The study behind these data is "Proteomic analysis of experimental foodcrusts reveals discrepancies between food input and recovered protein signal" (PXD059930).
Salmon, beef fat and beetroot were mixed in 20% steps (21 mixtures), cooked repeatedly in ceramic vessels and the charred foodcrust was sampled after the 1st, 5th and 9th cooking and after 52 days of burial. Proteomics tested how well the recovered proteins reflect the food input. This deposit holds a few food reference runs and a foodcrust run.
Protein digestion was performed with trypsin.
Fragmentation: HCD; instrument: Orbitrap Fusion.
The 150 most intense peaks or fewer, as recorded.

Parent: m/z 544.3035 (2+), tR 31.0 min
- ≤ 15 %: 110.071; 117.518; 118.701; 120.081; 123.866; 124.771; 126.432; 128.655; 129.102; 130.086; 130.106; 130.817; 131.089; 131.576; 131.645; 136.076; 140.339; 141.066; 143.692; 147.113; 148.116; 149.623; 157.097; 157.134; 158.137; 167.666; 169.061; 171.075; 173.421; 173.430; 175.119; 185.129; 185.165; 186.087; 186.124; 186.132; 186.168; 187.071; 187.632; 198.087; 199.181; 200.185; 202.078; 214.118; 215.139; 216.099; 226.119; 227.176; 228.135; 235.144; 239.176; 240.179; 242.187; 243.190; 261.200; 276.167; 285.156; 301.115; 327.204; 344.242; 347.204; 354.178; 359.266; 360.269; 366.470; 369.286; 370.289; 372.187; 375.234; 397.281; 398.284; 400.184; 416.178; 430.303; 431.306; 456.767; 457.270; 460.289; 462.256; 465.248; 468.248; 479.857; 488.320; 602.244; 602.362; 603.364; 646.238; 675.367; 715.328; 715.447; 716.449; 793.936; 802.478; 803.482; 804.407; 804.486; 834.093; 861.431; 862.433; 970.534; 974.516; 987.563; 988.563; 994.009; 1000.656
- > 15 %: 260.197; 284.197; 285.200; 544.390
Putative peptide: IIGENVSDIK [high, 99%]
Modified residues: none | Theoretical neutral mass: 1086.5921 Da | Precursor error: +0.3 ppm | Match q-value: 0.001 | Source protein: Nebulin isoform X1 (LOC100194727, A0ABM3DPL0) | Residues: 5059-5068 | Protein's organism: Salmo salar | Observed mass: 1086.592 Da | Residues the ladder does not order: N5-V6, S7-D8
Ion assignments: 284.197 (b3), 260.197 (y2), 199.181 (a2), 861.431 (y8), 147.113 (y1), 129.102 (y1-18), 862.433 (y8 isotope), 462.256 (y4), 301.115 (int. GEN), 130.086 (y1-17), 242.187 (y2-18), 227.176 (b2), 148.116 (y1 isotope), 675.367 (y6), 200.185 (a2 isotope), 974.516 (y9), 804.407 (y7), 416.178 (int. NVSD), 400.184 (int. GENV), 130.106 (y1-18 isotope)